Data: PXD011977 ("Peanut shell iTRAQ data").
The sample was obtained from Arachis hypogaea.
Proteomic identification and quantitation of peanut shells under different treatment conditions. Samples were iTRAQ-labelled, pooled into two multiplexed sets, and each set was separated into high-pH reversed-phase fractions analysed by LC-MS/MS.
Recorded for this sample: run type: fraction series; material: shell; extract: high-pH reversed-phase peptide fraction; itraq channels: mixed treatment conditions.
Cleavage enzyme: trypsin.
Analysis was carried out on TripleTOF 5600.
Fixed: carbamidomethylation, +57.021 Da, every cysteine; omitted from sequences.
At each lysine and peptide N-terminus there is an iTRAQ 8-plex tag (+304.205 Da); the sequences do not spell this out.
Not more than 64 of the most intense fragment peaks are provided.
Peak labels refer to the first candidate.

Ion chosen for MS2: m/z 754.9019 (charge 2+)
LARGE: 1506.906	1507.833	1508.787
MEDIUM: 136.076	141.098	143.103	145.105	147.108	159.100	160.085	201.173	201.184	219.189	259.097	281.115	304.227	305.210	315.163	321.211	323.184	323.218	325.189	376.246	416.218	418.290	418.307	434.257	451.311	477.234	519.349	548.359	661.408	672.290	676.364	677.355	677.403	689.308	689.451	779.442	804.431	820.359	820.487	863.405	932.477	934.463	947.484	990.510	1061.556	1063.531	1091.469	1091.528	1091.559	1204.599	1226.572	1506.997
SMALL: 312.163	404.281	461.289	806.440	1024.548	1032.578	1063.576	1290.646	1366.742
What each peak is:
y4	477.234
y6 +PD	689.308
y7 +M	820.359
y10 +TGL	1091.528
b1 +L	418.290
b2 +T	519.349
b4 +GL	689.451
b5 +M	820.487
b7 +PD	1032.578
y6-NH3	672.290
whole tag	305.210
Match: LTGLMPDNTSR - fairly high, 90%
PTMs: only the fixed ones | Chemical formula: C56[13C]7H109N18[15N]O21S | Intensity explained: 15% | Bonds covered: 5 of 10 | Neutral mass: 1507.789 Da